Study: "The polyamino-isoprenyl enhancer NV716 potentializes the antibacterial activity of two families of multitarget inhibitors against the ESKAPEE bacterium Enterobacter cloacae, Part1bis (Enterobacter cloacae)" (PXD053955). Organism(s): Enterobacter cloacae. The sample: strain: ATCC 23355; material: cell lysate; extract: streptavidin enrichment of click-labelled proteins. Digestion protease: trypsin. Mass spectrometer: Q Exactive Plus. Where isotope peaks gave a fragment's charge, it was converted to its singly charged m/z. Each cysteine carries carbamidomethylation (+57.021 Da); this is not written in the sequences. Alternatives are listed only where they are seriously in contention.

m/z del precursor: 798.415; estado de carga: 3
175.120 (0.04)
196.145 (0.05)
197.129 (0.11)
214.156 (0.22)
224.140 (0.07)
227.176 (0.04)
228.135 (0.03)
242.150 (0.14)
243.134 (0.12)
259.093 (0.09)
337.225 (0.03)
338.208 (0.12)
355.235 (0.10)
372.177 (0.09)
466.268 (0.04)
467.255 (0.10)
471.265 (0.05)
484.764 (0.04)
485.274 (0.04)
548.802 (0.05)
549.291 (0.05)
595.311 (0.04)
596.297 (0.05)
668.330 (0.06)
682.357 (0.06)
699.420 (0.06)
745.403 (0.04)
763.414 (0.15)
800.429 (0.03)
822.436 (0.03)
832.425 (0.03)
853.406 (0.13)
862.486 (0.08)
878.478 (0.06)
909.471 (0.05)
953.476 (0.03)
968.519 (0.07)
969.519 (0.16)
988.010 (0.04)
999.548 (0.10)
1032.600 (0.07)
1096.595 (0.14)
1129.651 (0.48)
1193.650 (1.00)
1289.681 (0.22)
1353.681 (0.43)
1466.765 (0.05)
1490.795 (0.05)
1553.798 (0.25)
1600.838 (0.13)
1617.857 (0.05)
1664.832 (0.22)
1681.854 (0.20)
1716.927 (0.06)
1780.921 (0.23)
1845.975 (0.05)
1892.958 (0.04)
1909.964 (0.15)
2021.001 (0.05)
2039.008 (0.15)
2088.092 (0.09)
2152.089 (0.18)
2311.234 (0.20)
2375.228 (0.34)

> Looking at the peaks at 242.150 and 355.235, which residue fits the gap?
Observed 113.085, residue mass 113.084, matched to leucine or isoleucine (L/I).

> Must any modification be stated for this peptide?
Yes. Modification list: oxidation on M17.

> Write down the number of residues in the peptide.
20 residues.

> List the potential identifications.
QLLEEVQSICPPHVTIM[+15.9949]QVR, firm

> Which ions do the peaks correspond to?
175.12 is y1 | 214.16 is a2 | 224.14 is b2-H2O | 227.18 is int. LL | 228.14 is int. VQ | 242.15 is b2 | 243.13 is int. LE | 259.09 is int. EE | 337.23 is b3-H2O | 338.21 is b3-NH3 | 355.24 is b3 | 372.18 is int. LEE | 466.27 is b4-H2O | 467.26 is b4-NH3 | 548.80 is y9^2 | 595.31 is b5-H2O | 596.30 is b5-NH3 | 699.42 is y6-CH4SO | 745.40 is y6-H2O | 763.41 is y6 | 822.44 is b7-H2O | 832.43 is y14-H2O^2 | 862.49 is y7 | 909.47 is b8-H2O | 999.55 is y8 | 1032.60 is y9-CH4SO | 1096.60 is y9 | 1129.65 is y10-CH4SO | 1193.65 is y10 | 1289.68 is y11-CH4SO | 1353.68 is y11 | 1466.77 is y12 | 1553.80 is y13 | 1617.86 is y14-CH4SO | 1664.83 is y14-NH3 | 1681.85 is y14 | 1716.93 is y15-CH4SO | 1780.92 is y15 | 1845.98 is y16-CH4SO | 1909.96 is y16 | 2021.00 is y17-H2O | 2039.01 is y17 | 2088.09 is y18-CH4SO | 2152.09 is y18

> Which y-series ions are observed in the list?
y1, y6, y7, y8, y9, y10, y11, y12, y13, y14, y15, y16, y17 and y18.

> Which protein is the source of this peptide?
UTP--glucose-1-phosphate uridylyltransferase (galU, A0A3R9A173), residues 89 to 108; the same sequence is also encoded elsewhere (other genes: 3).

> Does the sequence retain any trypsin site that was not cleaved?
None were missed.